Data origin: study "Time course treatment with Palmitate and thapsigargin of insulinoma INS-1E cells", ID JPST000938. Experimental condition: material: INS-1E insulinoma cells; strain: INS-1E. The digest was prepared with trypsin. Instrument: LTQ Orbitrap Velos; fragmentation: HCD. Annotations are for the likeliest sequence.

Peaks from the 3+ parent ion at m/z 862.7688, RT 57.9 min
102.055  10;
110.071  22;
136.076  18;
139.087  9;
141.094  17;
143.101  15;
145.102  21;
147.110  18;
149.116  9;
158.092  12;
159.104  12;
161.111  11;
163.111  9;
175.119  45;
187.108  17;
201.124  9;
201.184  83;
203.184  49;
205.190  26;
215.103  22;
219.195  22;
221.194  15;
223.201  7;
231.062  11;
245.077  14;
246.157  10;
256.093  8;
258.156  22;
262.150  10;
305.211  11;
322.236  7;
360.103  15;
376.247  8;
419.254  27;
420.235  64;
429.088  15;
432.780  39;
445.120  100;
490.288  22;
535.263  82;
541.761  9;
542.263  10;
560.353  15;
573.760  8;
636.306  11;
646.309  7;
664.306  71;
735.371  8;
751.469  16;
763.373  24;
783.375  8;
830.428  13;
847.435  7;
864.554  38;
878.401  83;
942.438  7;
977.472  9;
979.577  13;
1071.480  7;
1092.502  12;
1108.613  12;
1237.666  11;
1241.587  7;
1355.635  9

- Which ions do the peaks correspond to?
  b5 (878.40), b2 (535.26), b3 (664.31), b1 (420.24), y1 (175.12), y5²⁺ (432.78), y5 (864.55), b4 (763.37), y6²⁺ (490.29), internal VD (215.10), internal VD-CO (187.11), y4 (751.47), internal DE (245.08), y6 (979.58), b7 (1092.50), y1-NH3 (158.09), y7 (1108.61), a3 (636.31), tag ion (305.21), y8 (1237.67), imm. E (102.06), y2 (262.15), internal TV (201.12), b6 (977.47), a4 (735.37)

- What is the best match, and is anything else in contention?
  1) (+304.21)-DDEVDVDGTVEEDLGK(+304.21)SR (very strong, 99%)

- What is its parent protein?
  Endoplasmin (Hsp90b1, Q66HD0, Rattus norvegicus), residues 22 to 39; it is shared, with other genes numbering 1.

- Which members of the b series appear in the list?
  b1, b2, b3, b4, b5, b6 and b7.

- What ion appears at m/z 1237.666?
  The ion y8 gives the peak at m/z 1237.666; it corresponds to the last 8 residues (EEDLGKSR), charge 1+.

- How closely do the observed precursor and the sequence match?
  With a calculated m/z of 862.7712, the error comes to -2.8 ppm.